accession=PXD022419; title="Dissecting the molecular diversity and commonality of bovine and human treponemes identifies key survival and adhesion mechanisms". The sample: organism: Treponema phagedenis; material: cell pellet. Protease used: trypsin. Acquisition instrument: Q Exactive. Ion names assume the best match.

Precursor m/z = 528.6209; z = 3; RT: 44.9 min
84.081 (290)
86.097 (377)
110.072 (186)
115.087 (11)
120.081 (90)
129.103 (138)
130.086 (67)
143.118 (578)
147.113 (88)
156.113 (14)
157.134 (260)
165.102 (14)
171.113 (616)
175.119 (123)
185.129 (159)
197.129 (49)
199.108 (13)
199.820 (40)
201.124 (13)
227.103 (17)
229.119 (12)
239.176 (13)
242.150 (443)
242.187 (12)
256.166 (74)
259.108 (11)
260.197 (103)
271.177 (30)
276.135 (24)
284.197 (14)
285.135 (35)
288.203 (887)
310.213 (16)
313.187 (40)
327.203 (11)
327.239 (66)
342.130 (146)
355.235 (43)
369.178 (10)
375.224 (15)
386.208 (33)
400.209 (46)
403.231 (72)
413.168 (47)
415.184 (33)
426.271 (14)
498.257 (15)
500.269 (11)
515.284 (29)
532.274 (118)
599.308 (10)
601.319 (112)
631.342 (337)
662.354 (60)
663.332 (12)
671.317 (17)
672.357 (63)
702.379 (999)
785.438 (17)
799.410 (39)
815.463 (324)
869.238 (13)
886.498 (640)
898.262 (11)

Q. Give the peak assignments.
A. 147.113 is y1, 260.197 is y2, 375.224 is y3, 601.319 is y5, 672.357 is y6, 785.438 is y7, 515.284 is b5, 662.354 is b6, 799.410 is b7, 400.209 is b7^2+, 129.103 is y1-H2O, 130.086 is y1-NH3, 242.187 is y2-H2O, 498.257 is b5-NH3, 84.081 is imm(K-NH3), 86.097 is imm(L/I), 110.072 is imm(H), 120.081 is imm(F)

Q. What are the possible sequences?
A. KGTIDFHLAPEDLK
Probability correct: 0.99
Probably mixed in: AVAIAVEDIR, 2+, precursor 528.81. Ions: 171.113 is b2, 175.119 is y1, 242.150 is b3, 288.203 is y2, 355.235 is b4, 403.231 is y3, 426.271 is b5, 532.274 is y4, 631.342 is y5, 702.379 is y6, 815.463 is y7, 886.498 is y8